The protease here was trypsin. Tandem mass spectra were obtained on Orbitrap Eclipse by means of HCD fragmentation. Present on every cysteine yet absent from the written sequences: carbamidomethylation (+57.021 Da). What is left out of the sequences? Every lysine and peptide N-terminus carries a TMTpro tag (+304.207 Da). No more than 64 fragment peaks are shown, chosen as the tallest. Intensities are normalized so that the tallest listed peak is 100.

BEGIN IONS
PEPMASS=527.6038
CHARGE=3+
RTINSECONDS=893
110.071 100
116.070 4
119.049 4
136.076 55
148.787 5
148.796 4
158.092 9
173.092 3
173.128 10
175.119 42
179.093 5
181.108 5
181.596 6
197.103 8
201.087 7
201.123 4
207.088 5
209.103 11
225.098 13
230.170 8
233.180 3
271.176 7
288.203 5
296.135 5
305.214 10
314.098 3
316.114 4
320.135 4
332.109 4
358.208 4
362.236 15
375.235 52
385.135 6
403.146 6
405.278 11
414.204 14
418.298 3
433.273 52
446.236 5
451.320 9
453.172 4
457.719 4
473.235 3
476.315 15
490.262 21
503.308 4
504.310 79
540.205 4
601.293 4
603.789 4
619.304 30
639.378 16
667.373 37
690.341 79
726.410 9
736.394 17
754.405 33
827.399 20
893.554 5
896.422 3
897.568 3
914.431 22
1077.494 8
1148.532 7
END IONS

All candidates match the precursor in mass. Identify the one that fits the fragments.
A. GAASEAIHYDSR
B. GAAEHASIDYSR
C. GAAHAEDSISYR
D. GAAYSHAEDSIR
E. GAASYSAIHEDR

Result: D, GAAYSHAEDSIR. Ion types: b and y; matched: 6 for A, 6 for B, 6 for C, 19 for D and 9 for E.

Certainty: high
Matched peaks: 175.12 -> y1, 288.20 -> y2, 375.24 -> y3, 490.26 -> y4, 619.30 -> y5, 690.34 -> y6, 827.40 -> y7, 414.20 -> y7^2+, 914.43 -> y8, 457.72 -> y8^2+, 1077.49 -> y9, 1148.53 -> y10, 362.24 -> b1, 433.27 -> b2, 504.31 -> b3, 667.37 -> b4, 754.41 -> b5, 446.24 -> b6^2+, 603.79 -> b9^2+, 158.09 -> y1-NH3, 271.18 -> y2-NH3, 358.21 -> y3-NH3, 473.24 -> y4-NH3, 601.29 -> y5-H2O, 896.42 -> y8-H2O, 736.39 -> b5-H2O, 405.28 -> a2, 476.32 -> a3, 639.38 -> a4, 726.41 -> a5, 173.09 -> internal-AE-CO, 173.13 -> internal-SI-CO, 181.11 -> internal-HA-CO, 197.10 -> internal-SH-CO, 201.09 -> internal-AE, 201.12 -> internal-SI, 207.09 -> internal-SH-H2O, 209.10 -> internal-HA, 225.10 -> internal-SH, 296.14 -> internal-SHA, 314.10 -> internal-EDS-H2O, 316.11 -> internal-AED, 332.11 -> internal-EDS, 403.15 -> internal-AEDS, 453.17 -> internal-HAED, 110.07 -> H immonium, 136.08 -> Y immonium, 305.21 -> intact tag